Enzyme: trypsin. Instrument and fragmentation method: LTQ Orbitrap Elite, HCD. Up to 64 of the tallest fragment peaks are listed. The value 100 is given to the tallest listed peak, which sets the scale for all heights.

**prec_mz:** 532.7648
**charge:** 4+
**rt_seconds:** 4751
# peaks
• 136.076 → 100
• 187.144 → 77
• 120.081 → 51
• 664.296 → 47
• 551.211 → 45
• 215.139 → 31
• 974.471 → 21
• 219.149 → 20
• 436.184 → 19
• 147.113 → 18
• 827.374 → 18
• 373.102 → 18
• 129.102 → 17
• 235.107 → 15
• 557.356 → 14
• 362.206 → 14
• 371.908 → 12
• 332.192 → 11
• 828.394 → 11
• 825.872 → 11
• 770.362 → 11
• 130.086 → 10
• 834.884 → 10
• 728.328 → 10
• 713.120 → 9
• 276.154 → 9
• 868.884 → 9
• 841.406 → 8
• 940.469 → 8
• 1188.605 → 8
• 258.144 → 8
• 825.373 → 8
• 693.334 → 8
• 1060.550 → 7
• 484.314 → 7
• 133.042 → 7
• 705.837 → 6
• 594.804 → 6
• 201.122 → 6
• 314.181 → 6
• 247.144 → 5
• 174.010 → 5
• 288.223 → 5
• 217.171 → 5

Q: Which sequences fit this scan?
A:
- TLFVQEDRAQLYIDC[Carbamidomethyl]EK [99%]

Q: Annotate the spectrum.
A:
ion	m/z
imm F	120.081
y1-H2O	129.102
y1-NH3	130.086
imm C(cam)	133.042
imm Y	136.076
y1	147.113
a2	187.144
b2	215.139
FV-CO internal	219.149
FV internal	247.144
y2-H2O	258.144
y2	276.154
b3	362.206
y3	436.184
y4	551.211
b10++	594.804
y5	664.296
y11++	705.837
y12++	770.362
y13-H2O++	825.373
y13-NH3++	825.872
y6	827.374
b9	1060.550
b10	1188.605

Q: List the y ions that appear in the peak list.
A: y1, y2, y3, y4, y5, y6, y11 and y12.

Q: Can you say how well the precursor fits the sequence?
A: Since the calculated m/z is 532.7649, the error works out to -0.3 ppm.